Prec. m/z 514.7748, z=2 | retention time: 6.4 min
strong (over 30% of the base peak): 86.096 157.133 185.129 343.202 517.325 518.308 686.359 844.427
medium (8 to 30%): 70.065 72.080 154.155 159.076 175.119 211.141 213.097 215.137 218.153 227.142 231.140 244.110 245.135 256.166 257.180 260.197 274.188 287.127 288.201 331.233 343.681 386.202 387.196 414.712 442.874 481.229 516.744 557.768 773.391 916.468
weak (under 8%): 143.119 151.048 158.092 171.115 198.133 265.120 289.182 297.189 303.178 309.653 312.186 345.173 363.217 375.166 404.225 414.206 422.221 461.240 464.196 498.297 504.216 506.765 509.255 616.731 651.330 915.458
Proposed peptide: LAASPANTQR
Match probability: 0.99
Lower-ranked matches: none found
PTMs: none | Formula: C42H73N15O15 | Precursor error: -5.8 ppm | Matched intensity: 45% | Backbone bonds with an ion: 7 of 9 | Protein: SDR family oxidoreductase (HU747_04175, A0ABR6V385) | Organism: Pseudomonas taiwanensis | Stretches of unproven order: P5-N7
Explained peaks:
mz,ion
70.065,imm(P)
86.096,imm(L/I)
157.133,a2
158.092,y1-NH3
159.076,int AS
175.119,y1
185.129,b2
256.166,b3
303.178,y2
343.681,y6++
387.196,y7++
404.225,y3
414.206,y8-NH3++
686.359,y6
773.391,y7
844.427,y8
915.458,y9

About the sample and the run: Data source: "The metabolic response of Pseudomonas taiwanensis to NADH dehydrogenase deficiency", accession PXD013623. Derived from Pseudomonas taiwanensis. Recorded for this sample: strain: VLB120; material: cells. For digestion, trypsin was used. Spectra from 6550 iFunnel Q-TOF LC/MS.